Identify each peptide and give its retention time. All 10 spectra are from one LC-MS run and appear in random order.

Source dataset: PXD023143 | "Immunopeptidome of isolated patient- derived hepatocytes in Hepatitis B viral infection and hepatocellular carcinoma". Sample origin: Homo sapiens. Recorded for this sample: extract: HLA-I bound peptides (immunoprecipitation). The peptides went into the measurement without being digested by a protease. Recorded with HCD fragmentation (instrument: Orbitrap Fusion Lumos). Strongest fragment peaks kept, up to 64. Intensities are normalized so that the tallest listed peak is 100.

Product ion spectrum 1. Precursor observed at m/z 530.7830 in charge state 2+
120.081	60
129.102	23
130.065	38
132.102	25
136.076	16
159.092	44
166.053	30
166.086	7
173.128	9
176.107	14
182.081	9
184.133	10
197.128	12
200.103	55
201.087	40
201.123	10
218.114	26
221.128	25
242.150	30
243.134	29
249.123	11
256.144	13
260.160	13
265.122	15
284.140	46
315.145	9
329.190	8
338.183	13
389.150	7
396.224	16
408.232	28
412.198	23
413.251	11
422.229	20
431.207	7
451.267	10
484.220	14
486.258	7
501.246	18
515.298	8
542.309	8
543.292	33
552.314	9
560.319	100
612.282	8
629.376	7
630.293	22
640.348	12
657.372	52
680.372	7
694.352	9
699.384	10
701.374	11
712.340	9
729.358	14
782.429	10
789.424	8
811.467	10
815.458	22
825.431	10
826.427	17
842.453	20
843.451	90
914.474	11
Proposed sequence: KLGNFPWQA
Chance of being right: 99%
Fragment annotation:
120.081	60	immonium F
129.102	23	unassigned
130.065	38	unassigned
132.102	25	unassigned
136.076	16	unassigned
159.092	44	immonium W
166.053	30	unassigned
166.086	7	unassigned
173.128	9	unassigned
176.107	14	unassigned
182.081	9	unassigned
184.133	10	unassigned
197.128	12	unassigned
200.103	55	y(2)-18
201.087	40	y(2)-17
201.123	10	unassigned
218.114	26	y(2)
221.128	25	unassigned
242.150	30	unassigned
243.134	29	unassigned
249.123	11	unassigned
256.144	13	int PW-28
260.160	13	unassigned
265.122	15	unassigned
284.140	46	int PW
315.145	9	int WQ
329.190	8	b(6)^2
338.183	13	unassigned
389.150	7	unassigned
396.224	16	b(4)-17
408.232	28	unassigned
412.198	23	int PWQ
413.251	11	b(4)
422.229	20	b(7)^2
431.207	7	int FPW
451.267	10	unassigned
484.220	14	y(4)-17
486.258	7	b(8)^2
501.246	18	y(4)
515.298	8	unassigned
542.309	8	b(5)-18
543.292	33	b(5)-17
552.314	9	unassigned
560.319	100	b(5)
612.282	8	unassigned
629.376	7	a(6)
630.293	22	unassigned
640.348	12	b(6)-17
657.372	52	b(6)
680.372	7	unassigned
694.352	9	unassigned
699.384	10	unassigned
701.374	11	unassigned
712.340	9	unassigned
729.358	14	unassigned
782.429	10	unassigned
789.424	8	unassigned
811.467	10	unassigned
815.458	22	a(7)
825.431	10	unassigned
826.427	17	b(7)-17
842.453	20	unassigned
843.451	90	b(7)
914.474	11	unassigned
RT (min): 74.9

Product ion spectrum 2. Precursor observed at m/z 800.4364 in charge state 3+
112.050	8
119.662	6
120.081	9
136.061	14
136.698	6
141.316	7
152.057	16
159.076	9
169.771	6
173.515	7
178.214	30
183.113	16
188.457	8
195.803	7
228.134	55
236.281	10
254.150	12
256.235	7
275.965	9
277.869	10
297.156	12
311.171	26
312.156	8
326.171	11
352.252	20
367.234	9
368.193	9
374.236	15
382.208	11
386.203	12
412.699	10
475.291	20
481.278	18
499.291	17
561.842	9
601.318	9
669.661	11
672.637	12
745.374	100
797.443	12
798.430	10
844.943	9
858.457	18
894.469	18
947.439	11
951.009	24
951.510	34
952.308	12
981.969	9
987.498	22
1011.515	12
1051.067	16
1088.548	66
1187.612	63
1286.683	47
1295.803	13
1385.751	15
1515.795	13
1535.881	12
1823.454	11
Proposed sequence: AGVASLLTTAEVVVTEIPKEEKD
Chance of being right: 99%
Fragment annotation:
112.050	8	unassigned
119.662	6	unassigned
120.081	9	unassigned
136.061	14	unassigned
136.698	6	unassigned
141.316	7	unassigned
152.057	16	unassigned
159.076	9	int AS
169.771	6	unassigned
173.515	7	unassigned
178.214	30	unassigned
183.113	16	unassigned
188.457	8	unassigned
195.803	7	unassigned
228.134	55	b(3)
236.281	10	unassigned
254.150	12	unassigned
256.235	7	unassigned
275.965	9	unassigned
277.869	10	unassigned
297.156	12	unassigned
311.171	26	unassigned
312.156	8	unassigned
326.171	11	unassigned
352.252	20	unassigned
367.234	9	unassigned
368.193	9	b(5)-18
374.236	15	unassigned
382.208	11	unassigned
386.203	12	b(5)
412.699	10	unassigned
475.291	20	unassigned
481.278	18	b(6)-18
499.291	17	b(6)
561.842	9	unassigned
601.318	9	unassigned
669.661	11	unassigned
672.637	12	unassigned
745.374	100	y(6)
797.443	12	unassigned
798.430	10	unassigned
844.943	9	unassigned
858.457	18	y(7)
894.469	18	y(16)^2
947.439	11	unassigned
951.009	24	y(17)^2
951.510	34	y(17)^2 iso1
952.308	12	unassigned
981.969	9	unassigned
987.498	22	y(8)
1011.515	12	unassigned
1051.067	16	y(19)^2
1088.548	66	y(9)
1187.612	63	y(10)
1286.683	47	y(11)
1295.803	13	unassigned
1385.751	15	y(12)
1515.795	13	unassigned
1535.881	12	unassigned
1823.454	11	unassigned
RT (min): 101.8

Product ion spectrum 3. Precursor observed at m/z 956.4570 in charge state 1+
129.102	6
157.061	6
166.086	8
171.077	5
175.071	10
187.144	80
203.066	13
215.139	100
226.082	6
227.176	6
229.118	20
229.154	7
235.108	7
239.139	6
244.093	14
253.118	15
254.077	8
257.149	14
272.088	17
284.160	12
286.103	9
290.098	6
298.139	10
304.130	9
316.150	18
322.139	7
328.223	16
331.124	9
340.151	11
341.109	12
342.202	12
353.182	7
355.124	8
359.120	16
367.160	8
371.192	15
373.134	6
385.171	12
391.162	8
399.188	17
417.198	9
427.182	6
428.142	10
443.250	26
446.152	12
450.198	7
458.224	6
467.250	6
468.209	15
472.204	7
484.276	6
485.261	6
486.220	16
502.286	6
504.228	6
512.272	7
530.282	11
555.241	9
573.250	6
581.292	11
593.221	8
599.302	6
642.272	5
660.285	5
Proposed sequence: TLIDSSSSF
Chance of being right: 99%
Fragment annotation:
129.102	6	unassigned
157.061	6	unassigned
166.086	8	y(1)
171.077	5	unassigned
175.071	10	unassigned
187.144	80	a(2)
203.066	13	unassigned
215.139	100	b(2)
226.082	6	unassigned
227.176	6	unassigned
229.118	20	unassigned
229.154	7	unassigned
235.108	7	y(2)-18
239.139	6	unassigned
244.093	14	unassigned
253.118	15	y(2)
254.077	8	unassigned
257.149	14	unassigned
272.088	17	int DSS-18
284.160	12	unassigned
286.103	9	unassigned
290.098	6	int DSS
298.139	10	int IDS-18
304.130	9	unassigned
316.150	18	int IDS
322.139	7	y(3)-18
328.223	16	b(3)
331.124	9	unassigned
340.151	11	y(3)
341.109	12	unassigned
342.202	12	int LID
353.182	7	unassigned
355.124	8	unassigned
359.120	16	unassigned
367.160	8	unassigned
371.192	15	unassigned
373.134	6	unassigned
385.171	12	unassigned
391.162	8	unassigned
399.188	17	unassigned
417.198	9	unassigned
427.182	6	y(4)
428.142	10	unassigned
443.250	26	b(4)
446.152	12	unassigned
450.198	7	unassigned
458.224	6	unassigned
467.250	6	unassigned
468.209	15	unassigned
472.204	7	unassigned
484.276	6	unassigned
485.261	6	unassigned
486.220	16	unassigned
502.286	6	a(5)
504.228	6	unassigned
512.272	7	b(5)-18
530.282	11	b(5)
555.241	9	unassigned
573.250	6	unassigned
581.292	11	unassigned
593.221	8	unassigned
599.302	6	b(6)-18
642.272	5	unassigned
660.285	5	unassigned
RT (min): 67.5

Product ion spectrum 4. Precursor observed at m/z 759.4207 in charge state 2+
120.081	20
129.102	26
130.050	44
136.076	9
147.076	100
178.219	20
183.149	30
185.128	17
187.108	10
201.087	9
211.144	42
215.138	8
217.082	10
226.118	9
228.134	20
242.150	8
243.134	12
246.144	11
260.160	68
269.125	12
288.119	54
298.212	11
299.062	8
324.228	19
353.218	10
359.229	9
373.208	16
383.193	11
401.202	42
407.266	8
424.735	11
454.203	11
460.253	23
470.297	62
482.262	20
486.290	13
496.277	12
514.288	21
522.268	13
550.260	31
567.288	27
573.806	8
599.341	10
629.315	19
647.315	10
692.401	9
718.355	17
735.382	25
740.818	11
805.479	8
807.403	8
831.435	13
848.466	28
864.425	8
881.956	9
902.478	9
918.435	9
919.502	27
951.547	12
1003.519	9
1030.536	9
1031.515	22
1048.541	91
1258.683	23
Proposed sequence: IAGGPGNPALAEPLIQ
Chance of being right: 99%
Fragment annotation:
120.081	20	unassigned
129.102	26	unassigned
130.050	44	y(1)-17
136.076	9	unassigned
147.076	100	y(1)
178.219	20	unassigned
183.149	30	int PL-28
185.128	17	b(2)
187.108	10	unassigned
201.087	9	int AE
211.144	42	int PL
215.138	8	unassigned
217.082	10	unassigned
226.118	9	unassigned
228.134	20	unassigned
242.150	8	b(3)
243.134	12	y(2)-17
246.144	11	unassigned
260.160	68	y(2)
269.125	12	int PGN
288.119	54	unassigned
298.212	11	unassigned
299.062	8	unassigned
324.228	19	int PLI
353.218	10	int PALA
359.229	9	unassigned
373.208	16	unassigned
383.193	11	unassigned
401.202	42	unassigned
407.266	8	unassigned
424.735	11	unassigned
454.203	11	unassigned
460.253	23	unassigned
470.297	62	y(4)
482.262	20	int PALAE
486.290	13	unassigned
496.277	12	unassigned
514.288	21	unassigned
522.268	13	unassigned
550.260	31	b(7)-17
567.288	27	b(7)
573.806	8	unassigned
599.341	10	y(5)
629.315	19	unassigned
647.315	10	b(8)-17
692.401	9	unassigned
718.355	17	b(9)-17
735.382	25	b(9)
740.818	11	unassigned
805.479	8	unassigned
807.403	8	unassigned
831.435	13	b(10)-17
848.466	28	b(10)
864.425	8	unassigned
881.956	9	unassigned
902.478	9	b(11)-17
918.435	9	unassigned
919.502	27	b(11)
951.547	12	y(9)
1003.519	9	unassigned
1030.536	9	b(12)-18
1031.515	22	b(12)-17
1048.541	91	b(12)
1258.683	23	b(14)
RT (min): 78.6

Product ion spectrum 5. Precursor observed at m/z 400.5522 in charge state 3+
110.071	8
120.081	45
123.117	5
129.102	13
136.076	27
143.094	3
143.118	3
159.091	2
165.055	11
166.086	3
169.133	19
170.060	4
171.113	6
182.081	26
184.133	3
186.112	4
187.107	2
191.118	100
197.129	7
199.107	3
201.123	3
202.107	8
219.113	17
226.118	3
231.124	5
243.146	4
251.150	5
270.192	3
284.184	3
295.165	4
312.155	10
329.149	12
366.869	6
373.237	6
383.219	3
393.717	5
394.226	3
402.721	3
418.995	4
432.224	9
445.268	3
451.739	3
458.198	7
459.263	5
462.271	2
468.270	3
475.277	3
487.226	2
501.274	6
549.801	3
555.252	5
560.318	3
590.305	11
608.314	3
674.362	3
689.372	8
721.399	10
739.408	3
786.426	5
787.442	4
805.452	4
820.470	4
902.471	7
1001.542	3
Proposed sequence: TPVDLNKHLY
Chance of being right: 99%
Fragment annotation:
110.071	8	immonium H
120.081	45	unassigned
123.117	5	unassigned
129.102	13	unassigned
136.076	27	immonium Y
143.094	3	unassigned
143.118	3	unassigned
159.091	2	unassigned
165.055	11	unassigned
166.086	3	unassigned
169.133	19	unassigned
170.060	4	unassigned
171.113	6	a(2)
182.081	26	y(1)
184.133	3	unassigned
186.112	4	unassigned
187.107	2	unassigned
191.118	100	unassigned
197.129	7	unassigned
199.107	3	b(2)
201.123	3	unassigned
202.107	8	unassigned
219.113	17	unassigned
226.118	3	unassigned
231.124	5	unassigned
243.146	4	unassigned
251.150	5	unassigned
270.192	3	unassigned
284.184	3	unassigned
295.165	4	y(2)
312.155	10	int PVD
329.149	12	unassigned
366.869	6	y(9)^3
373.237	6	unassigned
383.219	3	unassigned
393.717	5	unassigned
394.226	3	y(6)^2
402.721	3	unassigned
418.995	4	unassigned
432.224	9	y(3)
445.268	3	unassigned
451.739	3	y(7)^2
458.198	7	unassigned
459.263	5	unassigned
462.271	2	unassigned
468.270	3	unassigned
475.277	3	unassigned
487.226	2	unassigned
501.274	6	y(8)^2
549.801	3	y(9)^2
555.252	5	unassigned
560.318	3	y(4)
590.305	11	unassigned
608.314	3	unassigned
674.362	3	y(5)
689.372	8	unassigned
721.399	10	unassigned
739.408	3	unassigned
786.426	5	unassigned
787.442	4	y(6)
805.452	4	unassigned
820.470	4	unassigned
902.471	7	y(7)
1001.542	3	y(8)
RT (min): 51.5

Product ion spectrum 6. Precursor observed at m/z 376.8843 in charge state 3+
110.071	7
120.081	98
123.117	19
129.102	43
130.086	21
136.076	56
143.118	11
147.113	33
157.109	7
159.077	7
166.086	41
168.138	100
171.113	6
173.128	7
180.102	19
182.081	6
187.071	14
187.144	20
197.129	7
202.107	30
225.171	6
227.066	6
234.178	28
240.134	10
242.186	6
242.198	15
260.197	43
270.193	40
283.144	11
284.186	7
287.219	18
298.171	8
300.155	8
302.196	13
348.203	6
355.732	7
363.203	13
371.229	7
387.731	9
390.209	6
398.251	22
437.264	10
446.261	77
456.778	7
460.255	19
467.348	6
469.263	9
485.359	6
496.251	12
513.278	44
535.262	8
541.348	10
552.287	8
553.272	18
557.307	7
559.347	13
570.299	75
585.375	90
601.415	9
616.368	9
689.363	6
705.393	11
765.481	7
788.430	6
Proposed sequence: RIQDGLGELK
Chance of being right: 99%
Fragment annotation:
110.071	7	unassigned
120.081	98	unassigned
123.117	19	unassigned
129.102	43	y(1)-18
130.086	21	y(1)-17
136.076	56	unassigned
143.118	11	unassigned
147.113	33	y(1)
157.109	7	unassigned
159.077	7	unassigned
166.086	41	unassigned
168.138	100	unassigned
171.113	6	unassigned
173.128	7	unassigned
180.102	19	unassigned
182.081	6	unassigned
187.071	14	unassigned
187.144	20	unassigned
197.129	7	unassigned
202.107	30	unassigned
225.171	6	unassigned
227.066	6	unassigned
234.178	28	unassigned
240.134	10	unassigned
242.186	6	y(2)-18
242.198	15	a(2)
260.197	43	y(2)
270.193	40	b(2)
283.144	11	unassigned
284.186	7	unassigned
287.219	18	unassigned
298.171	8	unassigned
300.155	8	int LGE
302.196	13	unassigned
348.203	6	unassigned
355.732	7	unassigned
363.203	13	unassigned
371.229	7	y(3)-18
387.731	9	unassigned
390.209	6	unassigned
398.251	22	b(3)
437.264	10	unassigned
446.261	77	y(4)
456.778	7	unassigned
460.255	19	unassigned
467.348	6	unassigned
469.263	9	unassigned
485.359	6	unassigned
496.251	12	b(4)-17
513.278	44	b(4)
535.262	8	unassigned
541.348	10	unassigned
552.287	8	b(5)-18
553.272	18	b(5)-17
557.307	7	unassigned
559.347	13	y(5)
570.299	75	b(5)
585.375	90	unassigned
601.415	9	unassigned
616.368	9	y(6)
689.363	6	unassigned
705.393	11	unassigned
765.481	7	unassigned
788.430	6	unassigned
RT (min): 47.3

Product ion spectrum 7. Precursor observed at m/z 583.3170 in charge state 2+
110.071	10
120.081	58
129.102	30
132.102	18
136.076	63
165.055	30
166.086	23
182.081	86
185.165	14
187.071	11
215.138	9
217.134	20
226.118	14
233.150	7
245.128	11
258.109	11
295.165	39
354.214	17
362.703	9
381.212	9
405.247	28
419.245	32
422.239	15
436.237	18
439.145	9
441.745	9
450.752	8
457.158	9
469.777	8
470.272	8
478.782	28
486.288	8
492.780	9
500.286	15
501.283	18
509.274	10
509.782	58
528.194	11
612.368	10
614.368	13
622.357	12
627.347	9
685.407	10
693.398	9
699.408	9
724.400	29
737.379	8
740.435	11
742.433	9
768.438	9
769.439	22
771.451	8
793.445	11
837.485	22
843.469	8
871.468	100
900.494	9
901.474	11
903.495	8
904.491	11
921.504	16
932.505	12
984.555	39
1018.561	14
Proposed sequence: FPQKIAGELY
Chance of being right: 99%
Fragment annotation:
110.071	10	unassigned
120.081	58	immonium F
129.102	30	unassigned
132.102	18	unassigned
136.076	63	immonium Y
165.055	30	unassigned
166.086	23	unassigned
182.081	86	y(1)
185.165	14	unassigned
187.071	11	int GE
215.138	9	unassigned
217.134	20	a(2)
226.118	14	int PQ
233.150	7	unassigned
245.128	11	b(2)
258.109	11	int AGE
295.165	39	y(2)
354.214	17	int PQK
362.703	9	unassigned
381.212	9	unassigned
405.247	28	unassigned
419.245	32	unassigned
422.239	15	unassigned
436.237	18	b(8)^2
439.145	9	unassigned
441.745	9	unassigned
450.752	8	unassigned
457.158	9	unassigned
469.777	8	unassigned
470.272	8	unassigned
478.782	28	unassigned
486.288	8	unassigned
492.780	9	b(9)^2
500.286	15	unassigned
501.283	18	b(4)
509.274	10	unassigned
509.782	58	y(9)^2
528.194	11	unassigned
612.368	10	unassigned
614.368	13	b(5)
622.357	12	unassigned
627.347	9	unassigned
685.407	10	b(6)
693.398	9	unassigned
699.408	9	unassigned
724.400	29	unassigned
737.379	8	unassigned
740.435	11	unassigned
742.433	9	unassigned
768.438	9	unassigned
769.439	22	unassigned
771.451	8	unassigned
793.445	11	y(7)
837.485	22	unassigned
843.469	8	a(8)
871.468	100	b(8)
900.494	9	unassigned
901.474	11	unassigned
903.495	8	y(8)-18
904.491	11	unassigned
921.504	16	y(8)
932.505	12	unassigned
984.555	39	b(9)
1018.561	14	y(9)
RT (min): 65.6

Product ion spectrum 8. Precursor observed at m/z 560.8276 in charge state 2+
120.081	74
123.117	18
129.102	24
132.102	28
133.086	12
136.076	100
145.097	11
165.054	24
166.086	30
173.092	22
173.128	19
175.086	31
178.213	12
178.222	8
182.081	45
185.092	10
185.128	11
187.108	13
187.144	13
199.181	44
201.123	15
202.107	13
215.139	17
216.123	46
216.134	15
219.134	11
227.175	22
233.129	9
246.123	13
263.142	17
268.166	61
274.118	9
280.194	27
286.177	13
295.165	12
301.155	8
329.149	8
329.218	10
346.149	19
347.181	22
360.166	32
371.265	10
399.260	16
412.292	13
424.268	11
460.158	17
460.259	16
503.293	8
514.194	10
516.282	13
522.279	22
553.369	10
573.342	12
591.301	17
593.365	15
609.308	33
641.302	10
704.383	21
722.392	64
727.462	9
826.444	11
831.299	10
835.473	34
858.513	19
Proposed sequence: ATIILSKMML
Chance of being right: 99%
Fragment annotation:
120.081	74	unassigned
123.117	18	unassigned
129.102	24	unassigned
132.102	28	y(1)
133.086	12	unassigned
136.076	100	unassigned
145.097	11	a(2)
165.054	24	unassigned
166.086	30	unassigned
173.092	22	b(2)
173.128	19	unassigned
175.086	31	unassigned
178.213	12	unassigned
178.222	8	unassigned
182.081	45	unassigned
185.092	10	unassigned
185.128	11	unassigned
187.108	13	unassigned
187.144	13	unassigned
199.181	44	unassigned
201.123	15	unassigned
202.107	13	unassigned
215.139	17	unassigned
216.123	46	unassigned
216.134	15	unassigned
219.134	11	unassigned
227.175	22	unassigned
233.129	9	unassigned
246.123	13	unassigned
263.142	17	y(2)
268.166	61	b(3)-18
274.118	9	unassigned
280.194	27	unassigned
286.177	13	b(3)
295.165	12	unassigned
301.155	8	unassigned
329.149	8	unassigned
329.218	10	int LSK
346.149	19	unassigned
347.181	22	unassigned
360.166	32	unassigned
371.265	10	a(4)
399.260	16	b(4)
412.292	13	unassigned
424.268	11	unassigned
460.158	17	unassigned
460.259	16	int LSKM
503.293	8	unassigned
514.194	10	unassigned
516.282	13	unassigned
522.279	22	y(4)
553.369	10	unassigned
573.342	12	unassigned
591.301	17	y(5)-18
593.365	15	unassigned
609.308	33	y(5)
641.302	10	unassigned
704.383	21	y(6)-18
722.392	64	y(6)
727.462	9	b(7)
826.444	11	unassigned
831.299	10	unassigned
835.473	34	y(7)
858.513	19	b(8)
RT (min): 85.6

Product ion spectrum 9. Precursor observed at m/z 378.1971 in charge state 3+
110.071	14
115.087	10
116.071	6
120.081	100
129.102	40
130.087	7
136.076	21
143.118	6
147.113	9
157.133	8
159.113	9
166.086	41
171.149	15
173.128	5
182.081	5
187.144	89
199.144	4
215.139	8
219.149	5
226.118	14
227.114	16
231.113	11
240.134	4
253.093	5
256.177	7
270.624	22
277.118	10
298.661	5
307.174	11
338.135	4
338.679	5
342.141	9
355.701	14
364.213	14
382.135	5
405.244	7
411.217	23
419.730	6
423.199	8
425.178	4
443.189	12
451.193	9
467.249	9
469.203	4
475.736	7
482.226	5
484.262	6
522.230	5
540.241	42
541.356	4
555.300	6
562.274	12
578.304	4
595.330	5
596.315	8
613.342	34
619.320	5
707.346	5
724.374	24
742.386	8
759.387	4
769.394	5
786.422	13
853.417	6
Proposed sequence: RVKNDPQEF
Chance of being right: 99%
Fragment annotation:
110.071	14	unassigned
115.087	10	unassigned
116.071	6	unassigned
120.081	100	b(2)-17^2
129.102	40	unassigned
130.087	7	unassigned
136.076	21	unassigned
143.118	6	unassigned
147.113	9	unassigned
157.133	8	unassigned
159.113	9	unassigned
166.086	41	y(1)
171.149	15	unassigned
173.128	5	unassigned
182.081	5	unassigned
187.144	89	unassigned
199.144	4	unassigned
215.139	8	unassigned
219.149	5	unassigned
226.118	14	unassigned
227.114	16	unassigned
231.113	11	unassigned
240.134	4	unassigned
253.093	5	unassigned
256.177	7	b(2)
270.624	22	unassigned
277.118	10	y(2)-18
298.661	5	b(5)-17^2
307.174	11	b(5)^2
338.135	4	unassigned
338.679	5	unassigned
342.141	9	unassigned
355.701	14	b(6)^2
364.213	14	unassigned
382.135	5	unassigned
405.244	7	unassigned
411.217	23	b(7)-17^2
419.730	6	b(7)^2
423.199	8	unassigned
425.178	4	unassigned
443.189	12	unassigned
451.193	9	unassigned
467.249	9	unassigned
469.203	4	unassigned
475.736	7	b(8)-17^2
482.226	5	unassigned
484.262	6	unassigned
522.230	5	unassigned
540.241	42	unassigned
541.356	4	unassigned
555.300	6	unassigned
562.274	12	unassigned
578.304	4	unassigned
595.330	5	b(5)-18
596.315	8	b(5)-17
613.342	34	b(5)
619.320	5	unassigned
707.346	5	unassigned
724.374	24	unassigned
742.386	8	unassigned
759.387	4	unassigned
769.394	5	unassigned
786.422	13	unassigned
853.417	6	unassigned
RT (min): 31.9

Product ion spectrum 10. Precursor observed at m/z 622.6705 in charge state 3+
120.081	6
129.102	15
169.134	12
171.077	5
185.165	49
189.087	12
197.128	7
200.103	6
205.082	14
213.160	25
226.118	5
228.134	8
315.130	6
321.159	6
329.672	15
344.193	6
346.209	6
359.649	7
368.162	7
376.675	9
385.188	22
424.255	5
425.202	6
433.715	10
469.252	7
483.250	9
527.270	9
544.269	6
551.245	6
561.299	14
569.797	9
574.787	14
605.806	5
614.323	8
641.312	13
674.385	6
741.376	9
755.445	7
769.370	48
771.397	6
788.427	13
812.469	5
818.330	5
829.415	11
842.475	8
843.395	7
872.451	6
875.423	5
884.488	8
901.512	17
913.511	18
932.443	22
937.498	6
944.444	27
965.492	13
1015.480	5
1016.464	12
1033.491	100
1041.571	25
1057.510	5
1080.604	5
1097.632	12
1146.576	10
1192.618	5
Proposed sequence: ANRGQNQPVLNITNKQA
Chance of being right: 99%
Fragment annotation:
120.081	6	unassigned
129.102	15	unassigned
169.134	12	unassigned
171.077	5	unassigned
185.165	49	unassigned
189.087	12	unassigned
197.128	7	unassigned
200.103	6	y(2)-18
205.082	14	unassigned
213.160	25	unassigned
226.118	5	unassigned
228.134	8	unassigned
315.130	6	unassigned
321.159	6	b(6)^2
329.672	15	unassigned
344.193	6	int TNK
346.209	6	y(3)
359.649	7	unassigned
368.162	7	unassigned
376.675	9	b(7)-17^2
385.188	22	b(7)^2
424.255	5	int PVLN
425.202	6	b(8)-17^2
433.715	10	b(8)^2
469.252	7	unassigned
483.250	9	b(9)^2
527.270	9	b(5)
544.269	6	y(5)-17
551.245	6	unassigned
561.299	14	y(5)
569.797	9	unassigned
574.787	14	unassigned
605.806	5	unassigned
614.323	8	unassigned
641.312	13	b(6)
674.385	6	y(6)
741.376	9	a(7)
755.445	7	unassigned
769.370	48	b(7)
771.397	6	y(7)-17
788.427	13	y(7)
812.469	5	unassigned
818.330	5	unassigned
829.415	11	unassigned
842.475	8	unassigned
843.395	7	unassigned
872.451	6	unassigned
875.423	5	unassigned
884.488	8	y(8)-17
901.512	17	y(8)
913.511	18	unassigned
932.443	22	unassigned
937.498	6	a(9)
944.444	27	unassigned
965.492	13	b(9)
1015.480	5	unassigned
1016.464	12	unassigned
1033.491	100	unassigned
1041.571	25	unassigned
1057.510	5	unassigned
1080.604	5	y(10)-17
1097.632	12	y(10)
1146.576	10	unassigned
1192.618	5	b(11)
Likely interfering peptide: VLTGDRISAQDA, 2+, precursor 623.33. Ions: y(2) 205.082, b(2) 213.160, b(7) 755.445, b(8) 842.475, y(8) 875.423, b(9) 913.511, y(9) 932.443, y(10) 1033.491, b(10) 1041.571, y(11) 1146.576
RT (min): 44.8